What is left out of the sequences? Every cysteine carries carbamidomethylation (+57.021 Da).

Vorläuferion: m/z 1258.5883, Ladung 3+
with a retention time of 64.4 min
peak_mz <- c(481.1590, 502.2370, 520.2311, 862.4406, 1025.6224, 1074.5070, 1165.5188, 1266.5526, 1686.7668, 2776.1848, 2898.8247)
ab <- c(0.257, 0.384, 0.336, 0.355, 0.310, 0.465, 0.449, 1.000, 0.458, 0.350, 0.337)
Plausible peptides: {"VPQTTRFEDGPNSTGVYMQASQLTGMDATGINDGSK": "about even"}
Precursor neutral mass: 3772.743 Da
Ion assignments: 520.2311 -> y5, 862.4406 -> y9, 1074.5070 -> b9, 1165.5188 -> y12, 1266.5526 -> y13, 1686.7668 -> b16

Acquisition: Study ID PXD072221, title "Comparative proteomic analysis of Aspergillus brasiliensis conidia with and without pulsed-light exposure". In terms of species, the sample is from Aspergillus brasiliensis CBS 101740. Sample conditions: strain: CBS 101740; material: conidia; treatment: untreated control; dose: 0 J/cm2. The digesting enzyme was trypsin. MS used: Q Exactive HF.